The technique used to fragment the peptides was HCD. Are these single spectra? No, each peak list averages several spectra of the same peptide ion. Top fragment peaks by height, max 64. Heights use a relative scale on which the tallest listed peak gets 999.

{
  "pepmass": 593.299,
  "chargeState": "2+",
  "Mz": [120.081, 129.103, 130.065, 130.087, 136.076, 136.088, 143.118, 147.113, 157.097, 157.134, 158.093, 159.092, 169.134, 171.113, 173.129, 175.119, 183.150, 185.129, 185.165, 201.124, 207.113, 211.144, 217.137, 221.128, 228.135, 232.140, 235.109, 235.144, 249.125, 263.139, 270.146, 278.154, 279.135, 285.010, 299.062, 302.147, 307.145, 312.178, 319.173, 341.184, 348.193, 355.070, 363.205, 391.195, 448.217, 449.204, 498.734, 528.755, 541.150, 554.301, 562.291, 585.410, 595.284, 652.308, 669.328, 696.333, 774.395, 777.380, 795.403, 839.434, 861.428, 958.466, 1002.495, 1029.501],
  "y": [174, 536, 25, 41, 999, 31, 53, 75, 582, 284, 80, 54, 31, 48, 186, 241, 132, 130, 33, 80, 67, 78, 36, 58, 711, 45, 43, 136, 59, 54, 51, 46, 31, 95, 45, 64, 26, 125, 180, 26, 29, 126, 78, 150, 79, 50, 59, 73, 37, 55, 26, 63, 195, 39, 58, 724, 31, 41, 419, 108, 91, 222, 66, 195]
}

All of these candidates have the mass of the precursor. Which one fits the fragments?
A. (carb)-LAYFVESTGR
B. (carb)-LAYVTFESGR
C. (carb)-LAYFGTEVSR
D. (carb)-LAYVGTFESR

Choose B, (carb)-LAYVTFESGR.

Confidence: very strong
What each peak is: 120.081 is immonium F; 129.103 is a1; 136.076 is immonium Y; 157.097 is b1; 158.093 is y1-NH3; 173.129 is int. VT-CO; 175.119 is y1; 201.124 is int. VT; 207.113 is int. AY-CO; 221.128 is int. TF-CO; 228.135 is b2; 232.140 is y2; 235.109 is int. AY; 235.144 is int. YV-CO; 249.125 is int. TF; 263.139 is int. YV; 302.147 is y3-NH3; 319.173 is y3; 348.193 is int. VTF; 363.205 is a3; 391.195 is b3; 448.217 is y4; 595.284 is y5; 696.333 is y6; 795.403 is y7; 958.466 is y8; 1029.501 is y9